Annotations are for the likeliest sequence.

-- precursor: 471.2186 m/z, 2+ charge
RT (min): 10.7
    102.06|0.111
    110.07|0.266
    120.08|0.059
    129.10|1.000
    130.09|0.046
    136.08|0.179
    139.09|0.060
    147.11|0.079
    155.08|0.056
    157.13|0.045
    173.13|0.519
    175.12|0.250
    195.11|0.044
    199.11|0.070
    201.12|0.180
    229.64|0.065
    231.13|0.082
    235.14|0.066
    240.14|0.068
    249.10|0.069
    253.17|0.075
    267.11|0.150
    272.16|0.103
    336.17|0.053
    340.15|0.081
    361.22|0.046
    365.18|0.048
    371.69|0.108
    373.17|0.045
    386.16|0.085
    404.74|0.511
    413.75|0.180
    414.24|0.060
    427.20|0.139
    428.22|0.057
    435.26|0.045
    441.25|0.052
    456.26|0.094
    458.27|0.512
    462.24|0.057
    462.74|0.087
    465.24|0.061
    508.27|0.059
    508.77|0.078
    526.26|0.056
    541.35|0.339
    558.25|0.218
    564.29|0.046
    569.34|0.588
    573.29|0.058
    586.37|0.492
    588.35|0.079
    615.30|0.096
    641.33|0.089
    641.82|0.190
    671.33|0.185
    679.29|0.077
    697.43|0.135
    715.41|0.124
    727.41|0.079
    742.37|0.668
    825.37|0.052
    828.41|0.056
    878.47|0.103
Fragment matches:
175.12  y_1
679.29  y_5
340.15  y_5^2+
615.30  y_5-64
235.14  a_2
102.06  imm E
136.08  imm Y
Top hit: VYPM(ox)EMR
Confidence in the match: 40%
Other candidates: VYPMEM(ox)R 40%; another sequence or form 20%
Neutral mass: 940.423 Da
Likely also present: KHEHYEKPSVR (3+, m/z 470.58): y_3 361.22, y_4 458.27, y_5 586.37, y_6 715.41, y_7 878.47

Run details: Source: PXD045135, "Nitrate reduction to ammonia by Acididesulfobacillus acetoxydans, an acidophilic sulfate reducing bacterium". Sample source (organism): Acididesulfobacillus acetoxydans. Protease for the digest: trypsin. Spectra from Orbitrap Exploris 480, fragmentation method HCD.